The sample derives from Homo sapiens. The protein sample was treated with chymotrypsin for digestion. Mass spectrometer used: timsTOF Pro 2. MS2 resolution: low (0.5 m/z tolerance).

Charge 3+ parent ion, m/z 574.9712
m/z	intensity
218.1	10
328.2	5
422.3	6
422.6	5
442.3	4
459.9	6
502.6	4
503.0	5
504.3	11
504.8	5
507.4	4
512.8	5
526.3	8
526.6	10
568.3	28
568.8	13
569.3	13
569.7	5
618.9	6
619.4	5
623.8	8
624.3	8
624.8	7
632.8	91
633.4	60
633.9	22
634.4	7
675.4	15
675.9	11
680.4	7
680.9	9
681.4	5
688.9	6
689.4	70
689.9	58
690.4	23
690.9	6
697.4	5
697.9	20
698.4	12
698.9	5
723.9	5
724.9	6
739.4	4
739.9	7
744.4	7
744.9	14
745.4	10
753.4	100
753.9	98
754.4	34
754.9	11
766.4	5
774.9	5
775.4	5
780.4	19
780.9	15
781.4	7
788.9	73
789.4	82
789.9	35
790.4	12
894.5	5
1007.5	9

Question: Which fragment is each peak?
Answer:
y(2) +AQ: 218.1
b(4): 507.4
b(7) +EEE: 894.5
b(8) +I: 1007.5
b(8)^2+: 504.3
b(9)^2+ +Q: 568.3
b(10)^2+ +E: 632.8
b(11)^2+ +L: 689.4
b(12)^2+ +Q: 753.4
b(13)^2+ +A: 788.9
y(3)-H2O: 328.2
y(4)-NH3: 442.3
y(6)-H2O: 698.4
b(5)-NH3: 619.4
b(13)^3+ or y(13)-H2O^3+: 526.3

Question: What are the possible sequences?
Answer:
1. KKLHEEEIQELQAQ (99%)

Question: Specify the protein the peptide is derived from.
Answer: Vimentin (VIM, P08670), residues 235 to 248.

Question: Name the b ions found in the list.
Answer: b4, b7, b8, b9, b10, b11, b12 and b13.

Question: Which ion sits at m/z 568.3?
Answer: m/z 568.3 corresponds to b(9)^2+, i.e. the first 9 residues (KKLHEEEIQ), charge 2+.

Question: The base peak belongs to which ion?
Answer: The signal at m/z 753.4 corresponds to b(12)^2+, namely the first 12 residues (KKLHEEEIQELQ), charge 2+.